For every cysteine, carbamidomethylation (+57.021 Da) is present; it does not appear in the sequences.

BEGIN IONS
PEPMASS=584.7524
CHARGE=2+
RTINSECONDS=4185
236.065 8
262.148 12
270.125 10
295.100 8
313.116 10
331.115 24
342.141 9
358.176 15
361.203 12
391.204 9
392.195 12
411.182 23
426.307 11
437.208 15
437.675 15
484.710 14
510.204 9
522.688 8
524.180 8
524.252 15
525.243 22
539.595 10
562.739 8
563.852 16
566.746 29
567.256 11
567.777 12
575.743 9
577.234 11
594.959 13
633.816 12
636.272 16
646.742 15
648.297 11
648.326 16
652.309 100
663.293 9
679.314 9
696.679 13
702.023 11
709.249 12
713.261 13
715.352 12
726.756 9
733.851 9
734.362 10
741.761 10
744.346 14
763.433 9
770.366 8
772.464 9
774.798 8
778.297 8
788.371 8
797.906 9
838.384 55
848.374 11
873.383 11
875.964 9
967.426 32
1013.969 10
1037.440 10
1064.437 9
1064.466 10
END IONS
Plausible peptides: {"NSEWQDFSR": "99%"}
Elemental formula: C50H69N15O18
Calculated monoisotopic mass: 1167.4945 Da
Error: -3.6 ppm
Backbone bonds with an ion: 5 of 8
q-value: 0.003
Observed mass: 1167.490 Da
Termini: one end was not made by the enzyme
Order not shown by the fragments: N1-S2, D6-F7, S8-R9
Labelled peaks: 262.148 y2 | 524.252 y4 | 652.309 y5 | 838.384 y6 | 967.426 y7 | 391.204 y3-H2O | 392.195 y3-NH3 | 411.182 y6-NH3²⁺ | 1037.440 y8-NH3 | 313.116 b3-H2O | 575.743 p-H2O²⁺

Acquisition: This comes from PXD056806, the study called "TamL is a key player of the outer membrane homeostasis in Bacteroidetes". The sample was taken from Flavobacterium johnsoniae. Sample details: medium: CYE medium. Peptides were generated by digestion with trypsin. The measurements were made on timsTOF Pro.